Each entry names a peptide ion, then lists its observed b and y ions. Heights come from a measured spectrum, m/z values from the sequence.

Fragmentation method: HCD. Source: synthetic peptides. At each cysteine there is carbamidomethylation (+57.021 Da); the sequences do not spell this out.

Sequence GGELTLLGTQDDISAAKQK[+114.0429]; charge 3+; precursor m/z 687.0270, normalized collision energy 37
115.050 330 b2
131.081 60 y1^2+
244.093 699 b3
261.156 290 y1
357.177 180 b4
389.214 270 y2
458.225 200 b5
517.309 579 y3
571.309 150 b6
588.346 480 y4
659.383 350 y5
746.416 999 y6
859.500 210 y7
974.527 140 y8
1089.553 170 y9
1375.681 110 y12

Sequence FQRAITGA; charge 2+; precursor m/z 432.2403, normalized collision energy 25
147.076 699 y2
248.124 500 y3
252.140 30 b4^2+
276.134 90 b2
308.682 50 b5^2+
358.706 10 y7^2+
359.206 170 b6^2+
361.208 20 y4
387.716 150 b7^2+
432.245 480 y5
503.272 140 b4
588.346 509 y6
616.357 999 b5
716.405 170 y7
717.404 819 b6

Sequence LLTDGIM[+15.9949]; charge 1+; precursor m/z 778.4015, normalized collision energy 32
166.053 999 y1
227.175 220 b2
279.137 310 y2
328.223 70 b3
336.159 190 y3
443.250 50 b4
451.186 140 y4
500.271 330 b5
552.233 190 y5
613.356 80 b6
665.317 40 y6

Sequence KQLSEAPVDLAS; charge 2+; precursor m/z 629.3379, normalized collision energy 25
106.050 40 y1
177.087 250 y2
257.161 20 b2
290.171 40 y3
329.182 20 b6^2+
370.245 100 b3
377.708 100 b7^2+
405.198 30 y4
427.243 50 b8^2+
457.277 30 b4
484.756 939 b9^2+
541.298 759 b10^2+
576.817 330 b11^2+
586.320 140 b5
657.357 490 b6
672.356 50 y7
754.409 10 b7
853.478 170 b8
968.505 999 b9
1081.589 320 b10
1152.626 10 b11

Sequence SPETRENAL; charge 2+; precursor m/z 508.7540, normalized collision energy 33
132.102 260 y1
185.092 280 b2
203.139 130 y2
286.145 20 b5^2+
314.135 80 b3
317.182 10 y3
350.667 30 b6^2+
407.688 190 b7^2+
443.207 120 b8^2+
465.238 729 y8^2+
571.283 40 b5
602.326 110 y5
700.326 50 b6
703.373 609 y6
814.369 400 b7
832.416 999 y7
885.406 220 b8
929.469 150 y8

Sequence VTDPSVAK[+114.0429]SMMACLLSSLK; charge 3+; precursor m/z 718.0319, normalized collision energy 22
147.113 50 y1
201.123 290 b2
316.150 170 b3
347.229 50 y3
410.733 30 y7^2+
434.261 130 y4
446.252 30 y8^2+
500.235 40 b5
511.772 40 y9^2+
547.345 90 y5
565.779 50 b10^2+
577.293 30 y10^2+
599.304 160 b6
660.429 70 y6
666.818 40 b12^2+
741.878 80 y12^2+
777.396 230 y13^2+
803.375 50 b14^2+
820.460 280 y7
826.930 60 y14^2+
859.917 50 b15^2+
870.446 80 y15^2+
891.497 250 y8
918.973 999 y16^2+
976.486 869 y17^2+
1022.537 180 y9
1027.010 280 y18^2+
1130.551 40 b10
1240.610 50 y11

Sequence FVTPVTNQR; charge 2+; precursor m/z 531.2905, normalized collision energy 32
175.119 40 y1
247.144 559 b2
303.178 30 y2
309.172 10 y5^2+
348.192 130 b3
357.698 589 y6^2+
408.222 290 y7^2+
417.220 60 y3
518.268 330 y4
617.337 210 y5
714.389 999 y6
815.437 480 y7
914.505 20 y8

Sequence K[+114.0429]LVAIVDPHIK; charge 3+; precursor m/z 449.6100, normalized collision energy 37
147.113 60 y1
199.132 10 y3^2+
247.658 100 y4^2+
260.197 110 y2
320.213 20 b5^2+
356.229 140 b2
397.256 230 y3
427.261 20 b7^2+
455.298 200 b3
494.309 999 y4
526.335 260 b4
609.336 100 y5
639.419 120 b5
708.404 110 y6
821.488 40 y7
892.525 50 y8
991.594 10 y9

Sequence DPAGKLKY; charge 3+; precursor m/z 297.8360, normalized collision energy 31
182.081 819 y1
212.134 30 y3^2+
213.087 959 b2
235.124 20 b5^2+
276.181 20 y4^2+
284.124 519 b3
291.666 50 b6^2+
304.692 230 y5^2+
310.176 999 y2
340.211 300 y6^2+
341.146 310 b4
355.713 30 b7^2+
423.260 290 y3
469.241 100 b5
551.355 80 y4
582.325 30 b6
608.377 330 y5
679.414 40 y6

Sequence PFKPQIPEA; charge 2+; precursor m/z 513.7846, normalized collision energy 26
219.098 110 y2
245.128 130 b2
316.150 999 y3
356.213 50 b6^2+
373.223 190 b3
404.739 120 b7^2+
429.234 60 y4
469.261 290 b8^2+
598.335 90 b5
654.346 100 y6
711.419 899 b6
782.441 250 y7
808.472 260 b7
929.509 180 y8

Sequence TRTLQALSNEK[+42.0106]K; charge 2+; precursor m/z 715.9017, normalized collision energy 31
147.113 509 y1
258.156 110 b2
317.218 999 y2
336.195 40 b6^2+
392.737 30 b7^2+
446.261 130 y3
472.288 60 b4
557.796 40 b10^2+
560.304 190 y4
600.346 240 b5
647.336 410 y5
665.378 60 y11^2+
671.383 280 b6
760.420 110 y6
784.468 629 b7
831.457 240 y7
871.500 230 b8
959.516 100 y8
985.543 360 b9
1072.600 40 y9
1114.585 999 b10
1173.647 130 y10
1284.691 500 b11

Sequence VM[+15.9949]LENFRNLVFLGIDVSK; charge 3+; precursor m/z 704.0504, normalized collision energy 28
147.113 50 y1
234.145 150 y2
247.111 430 b2
333.213 130 y3
360.195 80 b3
366.219 20 y7^2+
439.753 30 y8^2+
448.240 120 y4
453.729 20 b7^2+
489.238 30 b4
510.750 250 b8^2+
561.324 50 y5
567.292 400 b9^2+
616.826 100 b10^2+
618.346 529 y6
680.901 30 y12^2+
690.361 50 b11^2+
731.430 270 y7
750.349 10 b6
754.435 50 y13^2+
775.413 20 b13^2+
811.457 170 y14^2+
875.978 300 y15^2+
878.498 619 y8
906.450 20 b7
932.520 999 y16^2+
977.567 140 y9
1006.038 160 y17^2+
1020.493 60 b8
1133.577 130 b9
1204.694 10 y11
1232.646 80 b10
1379.714 20 b11

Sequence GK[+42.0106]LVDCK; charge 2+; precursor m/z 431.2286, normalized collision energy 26
147.113 30 y1
228.134 659 b2
307.143 350 y2
341.218 180 b3
402.718 70 y6^2+
422.170 230 y3
440.287 20 b4
521.239 380 y4
555.314 10 b5
634.323 999 y5